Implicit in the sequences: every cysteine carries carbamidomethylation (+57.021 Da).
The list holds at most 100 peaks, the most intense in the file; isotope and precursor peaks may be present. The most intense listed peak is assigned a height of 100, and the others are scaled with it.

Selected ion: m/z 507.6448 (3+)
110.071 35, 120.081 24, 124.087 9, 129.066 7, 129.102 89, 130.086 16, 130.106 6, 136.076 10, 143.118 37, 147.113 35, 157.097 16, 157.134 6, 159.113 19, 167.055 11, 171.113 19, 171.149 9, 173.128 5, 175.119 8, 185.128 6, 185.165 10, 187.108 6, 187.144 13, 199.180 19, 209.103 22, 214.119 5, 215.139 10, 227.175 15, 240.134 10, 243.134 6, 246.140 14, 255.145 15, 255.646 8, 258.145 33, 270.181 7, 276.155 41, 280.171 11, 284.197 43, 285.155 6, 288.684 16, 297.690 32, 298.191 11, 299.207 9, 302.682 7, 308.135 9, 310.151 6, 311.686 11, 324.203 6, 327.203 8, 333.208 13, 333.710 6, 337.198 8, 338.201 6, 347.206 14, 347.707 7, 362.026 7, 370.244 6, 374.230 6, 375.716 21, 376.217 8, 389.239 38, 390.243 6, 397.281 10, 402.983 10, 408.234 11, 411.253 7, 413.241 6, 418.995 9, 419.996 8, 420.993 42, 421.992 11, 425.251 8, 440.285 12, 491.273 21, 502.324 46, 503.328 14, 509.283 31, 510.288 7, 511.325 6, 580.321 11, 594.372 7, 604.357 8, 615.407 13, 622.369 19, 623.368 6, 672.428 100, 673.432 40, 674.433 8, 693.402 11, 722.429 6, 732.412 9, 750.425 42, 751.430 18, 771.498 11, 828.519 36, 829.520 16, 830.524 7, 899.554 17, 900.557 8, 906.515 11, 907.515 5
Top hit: KAHATIAGVGILIEK
Reliability: 0.99
Molecular formula: C69H121N19O19
Calculated mass: 1519.9086 Da
Mass error: +2.6 ppm
Explained intensity: 76%
Bonds covered: 12 of 14
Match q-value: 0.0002
Protein: Xanthine phosphoribosyltransferase (xpt, C7GE66)
Location: 145-159
Organism: Roseburia intestinalis
Measured neutral mass: 1519.913 Da
Stretches of unproven order: K1-H3
Peak identities: 672.428 is y6; 129.102 is y1-H2O; 502.324 is y4; 284.197 is GIL internal; 750.425 is b8; 276.155 is y2; 673.432 is y6 13C; 389.239 is y3; 143.118 is GI-CO internal; 828.519 is y8; 110.071 is Imm-H; 147.113 is y1; 258.145 is y2-H2O; 509.283 is b5; 209.103 is AH internal; 491.273 is b5-H2O; 375.716 is b8^2; 199.180 is IL-CO internal; 171.113 is GI internal; 622.369 is b6; 751.430 is b8 13C; 899.554 is y9; 829.520 is y8 13C; 157.097 is GV internal; 130.086 is y1-NH3; 227.175 is IL internal; 255.145 is b5^2; 347.206 is b7^2; 246.140 is b5-H2O^2; 503.328 is y4 13C; 187.144 is TI-CO internal; 615.407 is y5; 408.234 is b4; 906.515 is b10; 311.686 is b6^2; 693.402 is b7; 771.498 is y7; 397.281 is GILI internal; 215.139 is TI internal; 732.412 is b8-H2O; 425.251 is b9^2; 604.357 is b6-H2O; 900.557 is y9 13C; 327.203 is GVGI internal; 376.217 is b8^2 13C; 337.198 is b3; 255.646 is b5^2 13C; 674.433 is y6 13C2; 129.066 is AG internal; 270.181 is VGI internal; 594.372 is a6; 302.682 is b6-H2O^2; 830.524 is y8 13C2; 347.707 is b7^2 13C; 510.288 is b5 13C; 310.151 is HAT internal; 623.368 is b6 13C; 243.134 is IE internal; 185.128 is IA internal; 722.429 is a8; 130.106 is y1-H2O 13C; 390.243 is y3 13C; 285.155 is AGVG internal; 157.134 is IA-CO internal; 214.119 is GVG internal; 907.515 is b10 13C

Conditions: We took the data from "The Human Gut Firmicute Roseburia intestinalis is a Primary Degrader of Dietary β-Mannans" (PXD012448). Origin (species): Roseburia intestinalis L1-82. Conditions of this sample: strain: L1-82; genome: PRJNA30005; medium: YCFA with 0.5% acetylated galactoglucomannan; time: mid-exponential phase. Enzyme: trypsin. Spectra were acquired by HCD fragmentation; the instrument was Q Exactive.